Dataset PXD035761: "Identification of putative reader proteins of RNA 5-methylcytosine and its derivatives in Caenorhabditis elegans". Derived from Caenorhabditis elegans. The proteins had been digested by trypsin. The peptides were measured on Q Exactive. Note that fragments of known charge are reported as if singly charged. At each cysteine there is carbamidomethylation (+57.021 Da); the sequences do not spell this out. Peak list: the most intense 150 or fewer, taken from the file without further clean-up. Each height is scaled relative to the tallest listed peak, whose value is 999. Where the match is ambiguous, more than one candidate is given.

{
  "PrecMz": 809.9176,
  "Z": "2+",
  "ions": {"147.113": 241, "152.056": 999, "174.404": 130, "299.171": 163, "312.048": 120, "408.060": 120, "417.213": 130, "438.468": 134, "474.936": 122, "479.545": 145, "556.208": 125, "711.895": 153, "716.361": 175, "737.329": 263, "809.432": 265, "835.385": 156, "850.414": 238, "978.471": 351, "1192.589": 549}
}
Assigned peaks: 147.113 (y1 +K), 737.329 (y7), 850.414 (y8 +I), 978.471 (y9 +Q), 299.171 (b3 +LGQ)
Ranking:
1) LGQQTIQISSETADK | 0.90
Formula: C67H115N19O27
Share of listed intensity explained: 27%
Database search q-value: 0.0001
Source protein: Nuclear RNAi defective-3 protein (nrde-3, Q21691)
Neutral mass: 1617.821 Da
Order not shown by the fragments: L1-Q3, Q4-I6, S9-D14